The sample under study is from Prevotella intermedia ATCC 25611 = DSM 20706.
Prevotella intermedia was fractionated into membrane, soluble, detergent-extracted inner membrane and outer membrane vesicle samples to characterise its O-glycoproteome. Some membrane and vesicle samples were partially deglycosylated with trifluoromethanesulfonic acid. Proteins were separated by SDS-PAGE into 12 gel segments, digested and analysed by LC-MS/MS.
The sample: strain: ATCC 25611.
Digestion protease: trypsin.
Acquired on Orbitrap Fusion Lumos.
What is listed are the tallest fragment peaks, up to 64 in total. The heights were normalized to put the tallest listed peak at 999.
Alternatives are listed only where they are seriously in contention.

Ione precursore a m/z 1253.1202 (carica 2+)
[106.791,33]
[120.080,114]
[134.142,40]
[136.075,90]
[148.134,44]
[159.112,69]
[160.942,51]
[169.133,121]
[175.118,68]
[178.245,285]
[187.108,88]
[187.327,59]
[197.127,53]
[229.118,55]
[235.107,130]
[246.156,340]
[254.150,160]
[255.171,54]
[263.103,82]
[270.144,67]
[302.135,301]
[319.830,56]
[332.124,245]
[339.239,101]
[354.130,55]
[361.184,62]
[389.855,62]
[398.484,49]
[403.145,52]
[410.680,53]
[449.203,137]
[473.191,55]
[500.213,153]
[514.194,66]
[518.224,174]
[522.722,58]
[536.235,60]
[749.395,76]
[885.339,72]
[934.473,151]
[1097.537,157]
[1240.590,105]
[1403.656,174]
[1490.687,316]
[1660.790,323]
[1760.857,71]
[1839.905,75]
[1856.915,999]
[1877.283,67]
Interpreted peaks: y16 1856.915, y2 246.156, y14 1660.790, y12 1490.687, b3 302.135, y11 1403.656, b5-H2O 518.224, internal-PVG 254.150, y9 1097.537, y8 934.473, b4 449.203, internal-FS 235.107, internal-PV-CO 169.133, imm. F 120.080, y10 1240.590, imm. Y 136.075, b2 187.108, internal-DF 263.103, y6 749.395, y16-NH3 1839.905, a2 159.112, y1 175.118, y3 361.184, b5 536.235, internal-LD 229.118, internal-PV 197.127
Peptide candidates: {"SVDFSIPVGLSYE[Methyl]YANFQLDAR": "probable, 90%"}
Mods: methylation on E13
Formula: C115H169N27O36
Intensity explained: 71%
Cleavages seen: 15 of 21
Observed mass: 2504.226 Da
Order not fixed by the main ion series: S1-V2, P7-V8, G9-L10, A15-N16, F17-L19